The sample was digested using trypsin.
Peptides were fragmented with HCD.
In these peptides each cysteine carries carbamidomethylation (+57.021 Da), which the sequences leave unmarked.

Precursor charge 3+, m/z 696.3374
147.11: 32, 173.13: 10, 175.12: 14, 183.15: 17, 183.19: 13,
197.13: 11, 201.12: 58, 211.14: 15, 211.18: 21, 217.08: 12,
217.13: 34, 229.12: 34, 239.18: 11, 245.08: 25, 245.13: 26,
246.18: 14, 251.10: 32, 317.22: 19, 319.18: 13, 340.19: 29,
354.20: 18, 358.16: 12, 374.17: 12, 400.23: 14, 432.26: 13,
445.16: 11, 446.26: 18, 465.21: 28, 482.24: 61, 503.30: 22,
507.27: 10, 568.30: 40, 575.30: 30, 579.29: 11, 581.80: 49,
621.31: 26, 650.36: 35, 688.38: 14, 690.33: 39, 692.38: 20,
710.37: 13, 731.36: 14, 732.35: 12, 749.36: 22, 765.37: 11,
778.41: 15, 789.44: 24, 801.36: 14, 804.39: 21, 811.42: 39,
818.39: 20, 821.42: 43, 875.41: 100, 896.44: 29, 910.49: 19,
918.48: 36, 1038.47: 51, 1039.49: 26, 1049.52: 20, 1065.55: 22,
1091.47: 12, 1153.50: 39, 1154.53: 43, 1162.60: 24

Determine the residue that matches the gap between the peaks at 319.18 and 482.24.
Taking the difference yields 163.06, in agreement with tyrosine (Y), residue mass 163.06.

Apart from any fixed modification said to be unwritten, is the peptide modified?
Yes. Modification(s): carbamylation on the N-terminus.

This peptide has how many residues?
17 amino acid residues.

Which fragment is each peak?
875.41: y8, 482.24: b3, 1038.47: y9, 821.42: b6, 568.30: internal PLEID, 690.33: y6, 1153.50: y10, 147.11: y1, 575.30: y5, 340.19: internal PLE, 465.21: b3-NH3, 804.39: b6-NH3, 1049.52: b8, 818.39: y7, 692.38: b5, 317.22: y3, 446.26: y4, 731.36: internal PLEIDY, 246.18: y2, 801.36: y7-NH3, 319.18: b2, 358.16: internal EID, 445.16: internal DEEA, 579.29: b4

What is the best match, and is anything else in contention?
- [Carbamyl]-KFYPLEIDYGQDEEAVK (high)
Likely also present: DKNEQAFEEVFQNANFR [z=3] - 175.12: y1, 507.27: y4, 621.31: y5, 896.44: y7, 1091.47: b9